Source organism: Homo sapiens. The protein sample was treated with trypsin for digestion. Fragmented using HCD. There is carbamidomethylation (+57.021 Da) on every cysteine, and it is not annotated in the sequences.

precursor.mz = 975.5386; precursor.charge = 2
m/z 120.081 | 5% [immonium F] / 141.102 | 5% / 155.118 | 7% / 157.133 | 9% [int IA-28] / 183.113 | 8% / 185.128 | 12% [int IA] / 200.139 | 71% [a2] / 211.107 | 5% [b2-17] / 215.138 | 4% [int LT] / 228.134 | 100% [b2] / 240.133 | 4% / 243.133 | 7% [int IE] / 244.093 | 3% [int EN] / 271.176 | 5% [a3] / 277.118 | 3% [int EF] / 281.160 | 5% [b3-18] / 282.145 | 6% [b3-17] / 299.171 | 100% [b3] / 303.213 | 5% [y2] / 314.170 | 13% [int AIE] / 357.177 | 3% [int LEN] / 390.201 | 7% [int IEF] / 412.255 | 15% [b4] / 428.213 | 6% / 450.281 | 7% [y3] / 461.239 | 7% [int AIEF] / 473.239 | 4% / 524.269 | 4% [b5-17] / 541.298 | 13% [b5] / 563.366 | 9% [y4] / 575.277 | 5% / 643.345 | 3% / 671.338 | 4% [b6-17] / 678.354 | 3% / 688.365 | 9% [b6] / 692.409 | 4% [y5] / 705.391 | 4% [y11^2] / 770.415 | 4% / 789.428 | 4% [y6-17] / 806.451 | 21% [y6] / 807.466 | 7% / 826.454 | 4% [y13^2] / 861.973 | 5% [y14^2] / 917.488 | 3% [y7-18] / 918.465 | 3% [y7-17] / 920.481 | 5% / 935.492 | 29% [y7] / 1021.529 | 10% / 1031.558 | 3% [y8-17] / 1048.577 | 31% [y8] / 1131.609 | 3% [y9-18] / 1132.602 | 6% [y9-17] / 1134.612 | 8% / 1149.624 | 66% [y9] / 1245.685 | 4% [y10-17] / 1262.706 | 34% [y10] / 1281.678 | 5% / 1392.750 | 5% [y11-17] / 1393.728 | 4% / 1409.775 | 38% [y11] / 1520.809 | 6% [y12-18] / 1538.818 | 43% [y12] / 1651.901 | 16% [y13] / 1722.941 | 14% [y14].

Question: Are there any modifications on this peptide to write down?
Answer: No, none.

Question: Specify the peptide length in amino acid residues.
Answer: 16 residues in total.

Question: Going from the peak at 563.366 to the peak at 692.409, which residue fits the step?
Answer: The residue matching the gap of 129.043 is glutamate (E), residue mass 129.043.

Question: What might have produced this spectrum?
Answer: NIAIEFLTLENEIFRK (99%)

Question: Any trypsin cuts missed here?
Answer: Number missed: 1, directly after R15.

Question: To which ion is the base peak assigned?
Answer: Ion b2 is the peak at m/z 228.134: the first 2 residues (NI), charge 1+.

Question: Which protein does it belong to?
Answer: Structural maintenance of chromosomes protein 4 (SMC4, Q9NTJ3), residues 303 to 318.

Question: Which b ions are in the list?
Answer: b2, b3, b4, b5 and b6.